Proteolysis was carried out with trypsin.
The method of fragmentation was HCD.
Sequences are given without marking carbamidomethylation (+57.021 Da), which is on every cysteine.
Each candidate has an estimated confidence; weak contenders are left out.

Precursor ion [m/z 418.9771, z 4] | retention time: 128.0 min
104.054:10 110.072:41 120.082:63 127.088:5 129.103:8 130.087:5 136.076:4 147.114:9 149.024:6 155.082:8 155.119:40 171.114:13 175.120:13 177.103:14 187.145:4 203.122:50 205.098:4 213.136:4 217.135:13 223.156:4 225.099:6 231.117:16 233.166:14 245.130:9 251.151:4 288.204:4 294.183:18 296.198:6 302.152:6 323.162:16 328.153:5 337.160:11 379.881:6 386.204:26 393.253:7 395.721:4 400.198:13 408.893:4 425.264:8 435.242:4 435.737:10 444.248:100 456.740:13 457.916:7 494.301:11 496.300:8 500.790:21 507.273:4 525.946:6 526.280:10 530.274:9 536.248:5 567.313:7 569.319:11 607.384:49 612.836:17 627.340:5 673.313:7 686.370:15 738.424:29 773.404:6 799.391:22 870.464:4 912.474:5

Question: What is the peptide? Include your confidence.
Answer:
  PGFFSHLPSQRPFR [99%]

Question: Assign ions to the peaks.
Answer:
  110.072 H immonium
  120.082 F immonium
  127.088 a2
  155.082 b2
  175.120 y1
  177.103 int(GF-CO)
  205.098 int(GF)
  217.135 int(PF-CO)
  223.156 int(HL-CO)
  225.099 int(SH)
  245.130 int(PF)
  251.151 int(HL)
  302.152 b3
  328.153 b6-H2O++
  337.160 b6++
  379.881 y9+++
  395.721 y6++
  408.893 y10+++
  435.242 y7-H2O++
  435.737 y7-NH3++
  444.248 y7++
  457.916 y11+++
  500.790 y8++
  525.946 y13+++
  526.280 y13+++ 13C
  536.248 b5
  569.319 y9++
  612.836 y10++
  673.313 b6
  686.370 y11++
  773.404 y6-NH3
  870.464 y7-NH3
Further peaks fit a co-eluting peptide: TPFLGDMAHIR/3 at m/z 419.89, with y2 288.204, y3 425.264, y4 496.300, y5 627.340, y7 799.391, y8 912.474